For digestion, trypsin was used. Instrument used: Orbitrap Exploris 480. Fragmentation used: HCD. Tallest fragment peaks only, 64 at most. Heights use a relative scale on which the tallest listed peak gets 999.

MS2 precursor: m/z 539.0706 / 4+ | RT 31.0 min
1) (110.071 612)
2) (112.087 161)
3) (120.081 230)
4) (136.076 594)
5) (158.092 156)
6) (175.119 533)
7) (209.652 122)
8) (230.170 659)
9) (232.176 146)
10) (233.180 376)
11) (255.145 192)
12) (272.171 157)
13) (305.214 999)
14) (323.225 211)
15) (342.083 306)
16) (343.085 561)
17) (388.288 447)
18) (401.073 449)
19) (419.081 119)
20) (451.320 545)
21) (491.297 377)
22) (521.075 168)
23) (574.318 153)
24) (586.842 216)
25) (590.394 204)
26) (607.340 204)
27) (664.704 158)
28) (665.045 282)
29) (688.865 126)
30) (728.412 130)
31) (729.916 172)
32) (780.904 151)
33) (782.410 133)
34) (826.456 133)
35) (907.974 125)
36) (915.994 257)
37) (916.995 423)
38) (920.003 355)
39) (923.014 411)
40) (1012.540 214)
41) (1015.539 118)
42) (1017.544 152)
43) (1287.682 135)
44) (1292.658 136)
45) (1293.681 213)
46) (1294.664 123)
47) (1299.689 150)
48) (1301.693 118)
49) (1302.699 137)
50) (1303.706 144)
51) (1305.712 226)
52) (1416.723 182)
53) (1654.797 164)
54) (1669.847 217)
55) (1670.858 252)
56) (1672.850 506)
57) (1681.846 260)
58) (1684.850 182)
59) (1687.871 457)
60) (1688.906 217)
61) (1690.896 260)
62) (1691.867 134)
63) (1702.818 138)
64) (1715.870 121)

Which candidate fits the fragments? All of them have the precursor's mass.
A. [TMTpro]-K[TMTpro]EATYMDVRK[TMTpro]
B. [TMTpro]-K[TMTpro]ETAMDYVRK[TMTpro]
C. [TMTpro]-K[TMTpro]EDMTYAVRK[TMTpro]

[TMTpro]-K[TMTpro]EDMTYAVRK[TMTpro], option C.

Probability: 99%
What each peak is:
| m/z | ion |
|---|---|
| 451.320 | y1 |
| 586.842 | y7(2+) |
| 491.297 | b3(2+) |
| 607.340 | b5(2+) |
| 688.865 | b6(2+) |
| 590.394 | y2-NH3 |
| 112.087 | imm R-NH3 |
| 136.076 | imm Y |
| 305.214 | intact tag |